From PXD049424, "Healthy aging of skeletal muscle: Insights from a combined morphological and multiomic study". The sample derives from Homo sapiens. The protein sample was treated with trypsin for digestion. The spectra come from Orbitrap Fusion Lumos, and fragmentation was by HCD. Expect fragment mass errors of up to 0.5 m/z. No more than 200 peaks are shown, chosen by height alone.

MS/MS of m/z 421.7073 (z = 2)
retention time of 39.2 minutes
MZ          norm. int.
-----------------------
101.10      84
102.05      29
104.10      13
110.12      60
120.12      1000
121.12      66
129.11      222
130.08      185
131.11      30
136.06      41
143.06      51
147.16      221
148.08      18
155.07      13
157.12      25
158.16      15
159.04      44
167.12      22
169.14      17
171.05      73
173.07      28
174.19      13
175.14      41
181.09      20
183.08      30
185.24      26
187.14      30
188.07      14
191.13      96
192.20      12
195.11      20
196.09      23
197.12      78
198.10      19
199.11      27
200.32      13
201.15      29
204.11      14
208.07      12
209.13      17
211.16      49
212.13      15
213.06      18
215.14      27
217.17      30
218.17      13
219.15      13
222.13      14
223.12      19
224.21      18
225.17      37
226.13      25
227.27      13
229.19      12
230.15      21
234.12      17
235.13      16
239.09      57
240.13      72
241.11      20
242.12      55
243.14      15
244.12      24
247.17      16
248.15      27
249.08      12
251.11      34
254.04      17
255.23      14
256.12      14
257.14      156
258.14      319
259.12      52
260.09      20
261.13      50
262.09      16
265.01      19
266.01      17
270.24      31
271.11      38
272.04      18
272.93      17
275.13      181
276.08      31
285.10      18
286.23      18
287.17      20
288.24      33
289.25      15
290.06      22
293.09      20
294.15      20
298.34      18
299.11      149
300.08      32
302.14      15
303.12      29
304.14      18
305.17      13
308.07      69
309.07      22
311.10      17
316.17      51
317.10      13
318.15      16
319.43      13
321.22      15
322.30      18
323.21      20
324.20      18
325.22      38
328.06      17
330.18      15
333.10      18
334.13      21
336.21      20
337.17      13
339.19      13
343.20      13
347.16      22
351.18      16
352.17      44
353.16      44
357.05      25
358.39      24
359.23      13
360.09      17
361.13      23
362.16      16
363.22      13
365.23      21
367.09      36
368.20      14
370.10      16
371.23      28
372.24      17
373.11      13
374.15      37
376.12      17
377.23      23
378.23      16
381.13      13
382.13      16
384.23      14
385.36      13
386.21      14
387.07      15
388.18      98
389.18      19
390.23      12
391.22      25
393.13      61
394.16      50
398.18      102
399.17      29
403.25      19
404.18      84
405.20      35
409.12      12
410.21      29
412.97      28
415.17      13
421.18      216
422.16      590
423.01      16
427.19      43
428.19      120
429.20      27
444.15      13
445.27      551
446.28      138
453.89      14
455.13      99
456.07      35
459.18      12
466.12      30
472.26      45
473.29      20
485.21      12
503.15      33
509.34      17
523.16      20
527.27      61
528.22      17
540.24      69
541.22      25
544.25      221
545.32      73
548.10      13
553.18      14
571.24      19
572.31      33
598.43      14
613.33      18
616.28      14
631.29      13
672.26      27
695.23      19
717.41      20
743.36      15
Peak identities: y1-H2O 129.11; y1 147.16; y2-H2O 257.14; y2-NH3 258.14; a2 271.11; y2 275.13; b2 299.11; y3 388.18; y3 13C 389.18; b3 398.18; b3 13C 399.17; y4-NH3 428.19; y4-NH3 13C 429.20; y4 445.27; y4 13C 446.28; b4 455.13; b4 13C 456.07; y5 544.25; y5 13C 545.32
Rank 1: FC(triox)VGLQK - 65%
Measured neutral mass: 841.400 Da